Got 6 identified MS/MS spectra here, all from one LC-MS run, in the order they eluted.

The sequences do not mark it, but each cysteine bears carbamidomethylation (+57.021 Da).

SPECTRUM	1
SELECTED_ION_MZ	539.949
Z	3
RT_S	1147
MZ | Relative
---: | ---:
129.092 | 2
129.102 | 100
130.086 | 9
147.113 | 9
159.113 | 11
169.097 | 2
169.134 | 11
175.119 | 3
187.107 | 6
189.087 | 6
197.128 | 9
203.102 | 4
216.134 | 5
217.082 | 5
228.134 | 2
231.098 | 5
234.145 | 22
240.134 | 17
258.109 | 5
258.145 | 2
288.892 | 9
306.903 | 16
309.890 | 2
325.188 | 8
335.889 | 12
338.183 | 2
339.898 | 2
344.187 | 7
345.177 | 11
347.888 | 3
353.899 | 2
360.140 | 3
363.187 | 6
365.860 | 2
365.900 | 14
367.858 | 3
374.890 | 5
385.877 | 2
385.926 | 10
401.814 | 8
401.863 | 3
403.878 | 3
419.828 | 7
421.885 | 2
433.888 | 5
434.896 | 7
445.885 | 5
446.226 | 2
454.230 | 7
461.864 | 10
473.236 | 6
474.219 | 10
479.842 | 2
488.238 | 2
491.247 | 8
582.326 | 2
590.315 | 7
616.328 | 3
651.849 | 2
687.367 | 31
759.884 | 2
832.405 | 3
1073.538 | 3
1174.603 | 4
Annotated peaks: 147.113: y1 +K, 234.145: y2 +S, 363.187: y3 +E, 491.247: y4 +Q, 590.315: y5 +V, 687.367: y6 +P, 344.187: y6++, 1073.538: y9 +EEK, 1174.603: y10 +T, 651.849: y11++ +K, 759.884: y13++ +SE, 187.107: b2 +VS, 129.102: y1-H2O, 130.086: y1-NH3, 216.134: y2-H2O, 345.177: y3-H2O, 473.236: y4-H2O, 474.219: y4-NH3, 169.097: b2-H2O, 159.113: a2, 325.188: int(PVQ), 360.140: int(TEE), 446.226: int(SEKT), 454.230: int(PVQE), 488.238: int(EKTE)
Putative peptide: VSEKTEEKPVQESK 99%
Theoretical neutral mass: 1616.8257 Da
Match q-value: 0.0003
Source protein: Chemotaxis protein CheA (cheA, F7IW68)
Position in protein: 303-316

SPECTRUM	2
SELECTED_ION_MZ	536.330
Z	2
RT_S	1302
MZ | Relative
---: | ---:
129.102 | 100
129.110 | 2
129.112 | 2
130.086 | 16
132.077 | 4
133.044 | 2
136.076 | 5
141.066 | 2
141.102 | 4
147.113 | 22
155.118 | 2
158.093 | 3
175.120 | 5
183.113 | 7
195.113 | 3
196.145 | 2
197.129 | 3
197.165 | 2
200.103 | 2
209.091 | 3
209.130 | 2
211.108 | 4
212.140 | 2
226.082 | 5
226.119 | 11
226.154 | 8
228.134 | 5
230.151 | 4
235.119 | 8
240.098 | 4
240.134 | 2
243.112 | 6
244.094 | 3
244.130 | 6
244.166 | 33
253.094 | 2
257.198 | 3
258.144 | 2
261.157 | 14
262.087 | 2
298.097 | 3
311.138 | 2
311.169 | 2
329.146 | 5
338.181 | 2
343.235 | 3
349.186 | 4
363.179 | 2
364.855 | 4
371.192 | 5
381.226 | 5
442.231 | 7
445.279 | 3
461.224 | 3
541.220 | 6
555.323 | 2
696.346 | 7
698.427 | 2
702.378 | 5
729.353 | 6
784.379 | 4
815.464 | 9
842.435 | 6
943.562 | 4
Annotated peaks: 147.113: y1 +K, 261.157: y2 +N, 445.279: y4 +AI, 702.378: y6 +EQ, 815.464: y7 +I, 943.562: y8 +K, 257.198: b2 +KK, 698.427: b6, 129.102: y1-H2O, 130.086: y1-NH3, 244.130: y2-NH3, 311.138: int(EQA-H2O), 329.146: int(EQA), 371.192: int(IEQ), 442.231: int(IEQA)
Putative peptide: KKIEQAINK 99%
Theoretical neutral mass: 1070.6448 Da
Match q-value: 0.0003
Source protein: Anaerobic ribonucleoside-triphosphate reductase (nrdD, Q73N25)
Position in protein: 45-53

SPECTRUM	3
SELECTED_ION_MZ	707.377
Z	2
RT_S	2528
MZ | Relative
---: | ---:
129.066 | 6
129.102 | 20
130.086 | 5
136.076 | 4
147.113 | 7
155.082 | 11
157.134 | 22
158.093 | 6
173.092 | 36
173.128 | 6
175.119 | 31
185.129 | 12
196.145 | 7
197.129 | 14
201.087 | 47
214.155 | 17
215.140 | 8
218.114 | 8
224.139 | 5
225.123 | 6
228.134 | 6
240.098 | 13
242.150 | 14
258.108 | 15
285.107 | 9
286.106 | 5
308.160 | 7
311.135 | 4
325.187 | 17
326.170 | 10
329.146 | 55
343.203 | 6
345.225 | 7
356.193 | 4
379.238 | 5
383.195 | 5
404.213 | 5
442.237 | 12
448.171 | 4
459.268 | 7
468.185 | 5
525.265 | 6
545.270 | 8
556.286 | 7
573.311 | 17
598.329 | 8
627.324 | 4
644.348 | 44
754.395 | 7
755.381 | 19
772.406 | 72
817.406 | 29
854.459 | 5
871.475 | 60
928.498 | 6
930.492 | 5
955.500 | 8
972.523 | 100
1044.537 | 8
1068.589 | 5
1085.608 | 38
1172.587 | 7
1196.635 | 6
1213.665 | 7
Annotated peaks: 175.119: y1 +R, 345.225: y3 +GL, 459.268: y4 +N, 573.311: y5 +N, 644.348: y6 +A, 772.406: y7 +Q, 871.475: y8 +V, 972.523: y9 +T, 1085.608: y10 +L, 1213.665: y11 +Q, 201.087: b2 +AE, 329.146: b3 +Q, 158.093: y1-NH3, 556.286: y5-NH3, 627.324: y6-NH3, 755.381: y7-NH3, 1068.589: y10-NH3, 1196.635: y11-NH3, 598.329: y11-H2O++, 311.135: b3-H2O, 525.265: b5-H2O, 173.092: a2, 197.129: int(LT-H2O), 214.155: int(QL-CO), 215.140: int(LT), 228.134: int(VQ), 240.098: int(EQ-H2O), 242.150: int(QL), 258.108: int(EQ)
Putative peptide: AEQLTVQANNGLR 99%
Theoretical neutral mass: 1412.7372 Da
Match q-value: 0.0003
Source protein: HTH cro/C1-type domain-containing protein (TDE_2608, Q73JG7)
Position in protein: 306-318

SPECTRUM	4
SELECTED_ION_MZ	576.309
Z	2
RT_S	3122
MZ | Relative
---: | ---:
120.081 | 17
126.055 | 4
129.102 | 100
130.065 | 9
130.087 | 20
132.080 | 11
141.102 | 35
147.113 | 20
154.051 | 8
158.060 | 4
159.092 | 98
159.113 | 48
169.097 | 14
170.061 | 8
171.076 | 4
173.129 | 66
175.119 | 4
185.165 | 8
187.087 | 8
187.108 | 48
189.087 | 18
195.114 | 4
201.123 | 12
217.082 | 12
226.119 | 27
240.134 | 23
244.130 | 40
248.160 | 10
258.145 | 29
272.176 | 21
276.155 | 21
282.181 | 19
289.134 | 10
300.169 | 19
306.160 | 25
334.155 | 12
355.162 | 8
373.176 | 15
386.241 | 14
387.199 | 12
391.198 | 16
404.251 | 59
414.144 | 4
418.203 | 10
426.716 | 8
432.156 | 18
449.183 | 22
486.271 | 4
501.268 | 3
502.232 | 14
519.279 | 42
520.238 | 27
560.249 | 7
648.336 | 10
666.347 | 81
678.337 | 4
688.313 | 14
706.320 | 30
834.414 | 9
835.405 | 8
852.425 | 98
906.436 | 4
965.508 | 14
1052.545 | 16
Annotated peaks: 147.113: y1 +K, 276.155: y2 +E, 404.251: y3 +K, 519.279: y4 +D, 666.347: y5 +F, 852.425: y6 +W, 426.716: y6++, 965.508: y7 +I, 1052.545: y8 +S, 187.108: b2 +VS, 486.271: b4 +IW, 129.102: y1-H2O, 130.087: y1-NH3, 258.145: y2-H2O, 386.241: y3-H2O, 501.268: y4-H2O, 648.336: y5-H2O, 834.414: y6-H2O, 835.405: y6-NH3, 418.203: y6-NH3++, 169.097: b2-H2O, 282.181: b3-H2O, 159.113: a2, 173.129: int(SI-CO), 201.123: int(SI), 244.130: int(DK), 272.176: int(IW-CO), 300.169: int(IW), 306.160: int(WF-CO), 334.155: int(WF), 391.198: int(FDK), 449.183: int(WFD), 520.238: int(FDKE), 120.081: imm F, 159.092: imm W
Putative peptide: VSIWFDKEK 99%
Theoretical neutral mass: 1150.6023 Da
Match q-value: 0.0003
Source protein: Oligopeptide/dipeptide ABC transporter, peptide-binding protein (TDE_1273, Q73N82)
Position in protein: 354-362

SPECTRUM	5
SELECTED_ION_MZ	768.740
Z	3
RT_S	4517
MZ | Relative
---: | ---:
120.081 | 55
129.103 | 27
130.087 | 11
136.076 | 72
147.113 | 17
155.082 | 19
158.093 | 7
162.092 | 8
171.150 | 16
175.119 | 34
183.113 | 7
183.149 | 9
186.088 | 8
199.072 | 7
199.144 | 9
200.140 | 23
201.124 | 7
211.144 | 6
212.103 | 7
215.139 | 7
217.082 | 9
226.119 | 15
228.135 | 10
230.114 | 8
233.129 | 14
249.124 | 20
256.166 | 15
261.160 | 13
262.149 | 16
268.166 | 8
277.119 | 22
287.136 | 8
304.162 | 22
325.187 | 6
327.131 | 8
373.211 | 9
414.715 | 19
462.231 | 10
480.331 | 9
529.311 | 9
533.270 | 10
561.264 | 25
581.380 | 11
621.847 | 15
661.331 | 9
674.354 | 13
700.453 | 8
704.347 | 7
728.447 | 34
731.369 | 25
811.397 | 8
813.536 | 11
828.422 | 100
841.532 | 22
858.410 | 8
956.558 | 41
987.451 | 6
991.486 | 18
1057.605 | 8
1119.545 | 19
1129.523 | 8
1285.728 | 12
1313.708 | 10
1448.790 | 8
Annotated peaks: 175.119: y1 +R, 304.162: y2 +E, 561.264: y5 +GAE, 674.354: y6 +L, 731.369: y7 +G, 828.422: y8 +P, 414.715: y8++, 991.486: y9 +Y, 1119.545: y11 +GA, 480.331: b4, 581.380: b5 +T, 728.447: b6 +F, 841.532: b7 +I, 956.558: b8 +D, 1057.605: b9 +T, 529.311: b9++, 621.847: b11++ +QG, 158.093: y1-NH3, 287.136: y2-NH3, 811.397: y8-NH3, 700.453: a6, 813.536: a7, 155.082: int(PG), 183.149: int(PI-CO), 186.088: int(QG), 199.072: int(DT-H2O), 211.144: int(PI), 212.103: int(TQ-H2O), 215.139: int(IT), 217.082: int(DT), 228.135: int(GLG), 230.114: int(TQ), 249.124: int(TF), 261.160: int(FI), 268.166: int(PGL), 325.187: int(PGLG), 120.081: imm F, 136.076: imm Y
Putative peptide: RPIITFIDTQGAYPGLGAEER 99%
Theoretical neutral mass: 2303.1910 Da
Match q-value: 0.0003
Source protein: Acetyl-coenzyme A carboxylase carboxyl transferase subunit alpha (accA, Q73Q55)
Position in protein: 139-159

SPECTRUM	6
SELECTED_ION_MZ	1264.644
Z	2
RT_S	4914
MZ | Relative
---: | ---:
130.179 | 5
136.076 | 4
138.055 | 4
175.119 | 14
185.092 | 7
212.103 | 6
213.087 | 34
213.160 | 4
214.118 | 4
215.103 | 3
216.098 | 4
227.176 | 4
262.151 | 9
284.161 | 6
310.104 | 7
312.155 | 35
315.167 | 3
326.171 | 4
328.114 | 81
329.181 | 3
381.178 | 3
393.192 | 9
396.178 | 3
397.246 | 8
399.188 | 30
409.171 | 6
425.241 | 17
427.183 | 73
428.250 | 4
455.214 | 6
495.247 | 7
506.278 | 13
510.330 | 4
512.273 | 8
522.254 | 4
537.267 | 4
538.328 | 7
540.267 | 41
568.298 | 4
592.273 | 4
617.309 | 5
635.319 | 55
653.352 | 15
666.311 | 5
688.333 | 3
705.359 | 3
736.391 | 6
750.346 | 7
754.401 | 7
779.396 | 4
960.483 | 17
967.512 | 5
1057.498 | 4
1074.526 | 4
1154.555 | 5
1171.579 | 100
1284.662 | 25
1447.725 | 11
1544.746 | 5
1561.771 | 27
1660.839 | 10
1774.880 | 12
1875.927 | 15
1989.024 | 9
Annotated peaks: 175.119: y1 +R, 262.151: y2 +S, 393.192: y3 +M, 506.278: y4 +I, 635.319: y5 +E, 750.346: y6 +D, 960.483: y8 +PI, 1074.526: y9 +N, 1171.579: y10 +P, 1284.662: y11 +I, 1447.725: y12 +Y, 1561.771: y13 +N, 1660.839: y14 +V, 1774.880: y15 +N, 1875.927: y16 +T, 1989.024: y17 +L, 213.087: b2 +DP, 328.114: b3 +D, 427.183: b4 +V, 540.267: b5 +I, 653.352: b6 +L, 754.401: b7 +T, 967.512: b9 +NV, 617.309: y5-H2O, 1057.498: y9-NH3, 1154.555: y10-NH3, 1544.746: y13-NH3, 310.104: b3-H2O, 409.171: b4-H2O, 522.254: b5-H2O, 736.391: b7-H2O, 185.092: a2, 399.188: a4, 512.273: a5, 212.103: int(PN), 213.160: int(VI), 214.118: int(NV), 215.103: int(DV), 216.098: int(TN), 227.176: int(IL), 312.155: int(PDV), 315.167: int(TNV), 326.171: int(PID), 329.181: int(LTN), 425.241: int(PDVI), 428.250: int(LTNV), 455.214: int(PIDE), 537.267: int(PNPID), 538.328: int(PDVIL), 568.298: int(PIDEI), 666.311: int(PNPIDE), 136.076: imm Y
Putative peptide: DPDVILTNVNYIPNPIDEIMSR 99%
Theoretical neutral mass: 2527.2628 Da
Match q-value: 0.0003
Source protein: Iron compound ABC transporter, periplasmic iron compound-binding protein, putative (TDE_2234, Q73KI4)
Position in protein: 244-265

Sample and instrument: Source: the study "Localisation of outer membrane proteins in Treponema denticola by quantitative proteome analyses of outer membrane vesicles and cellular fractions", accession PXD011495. Sample origin: Treponema denticola ATCC 35405. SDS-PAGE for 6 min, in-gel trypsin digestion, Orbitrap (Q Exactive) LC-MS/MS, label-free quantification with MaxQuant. Sample details: strain: ATCC 35405. The protein sample was treated with trypsin for digestion. These are HCD spectra acquired on Q Exactive.